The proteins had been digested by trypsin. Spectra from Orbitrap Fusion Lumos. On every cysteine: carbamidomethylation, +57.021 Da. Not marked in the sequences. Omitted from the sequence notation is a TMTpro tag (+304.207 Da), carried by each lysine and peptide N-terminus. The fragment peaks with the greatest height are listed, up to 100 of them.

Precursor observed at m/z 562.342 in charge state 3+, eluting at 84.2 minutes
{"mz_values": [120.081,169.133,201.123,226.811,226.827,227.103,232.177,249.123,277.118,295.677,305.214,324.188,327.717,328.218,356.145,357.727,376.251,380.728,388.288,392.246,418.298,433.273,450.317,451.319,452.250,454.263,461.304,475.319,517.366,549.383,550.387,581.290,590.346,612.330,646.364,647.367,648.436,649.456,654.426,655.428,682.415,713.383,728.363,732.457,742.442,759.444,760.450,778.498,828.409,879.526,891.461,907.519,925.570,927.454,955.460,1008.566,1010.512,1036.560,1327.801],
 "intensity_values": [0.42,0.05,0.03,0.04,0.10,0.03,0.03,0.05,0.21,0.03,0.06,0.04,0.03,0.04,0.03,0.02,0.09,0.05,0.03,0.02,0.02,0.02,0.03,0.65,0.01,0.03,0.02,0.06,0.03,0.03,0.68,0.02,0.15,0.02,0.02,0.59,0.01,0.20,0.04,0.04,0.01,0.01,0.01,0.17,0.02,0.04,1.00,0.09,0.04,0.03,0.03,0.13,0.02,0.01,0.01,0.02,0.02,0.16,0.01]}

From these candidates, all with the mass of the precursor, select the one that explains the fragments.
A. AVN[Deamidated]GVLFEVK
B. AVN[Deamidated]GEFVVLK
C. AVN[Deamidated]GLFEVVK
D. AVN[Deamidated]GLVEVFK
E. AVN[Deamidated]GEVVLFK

Option: C; peptide: AVN[Deamidated]GLFEVVK. Matched b and y ions per candidate: 6 for A, 5 for B, 12 for C, 7 for D and 5 for E.

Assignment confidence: very strong
Ion assignments: Imm-F (120.081), internal FE-CO (249.123), internal FE (277.118), whole tag (305.214), b1 (376.251), y1 (451.319), b2 (475.319), y2 (550.387), b3 (590.346), b4 (647.367), y3 (649.456), a5 (732.457), b5-H2O (742.442), b5 (760.450), y4 (778.498), a6 (879.526), b6 (907.519), y5 (925.570), a7 (1008.566), b7 (1036.560)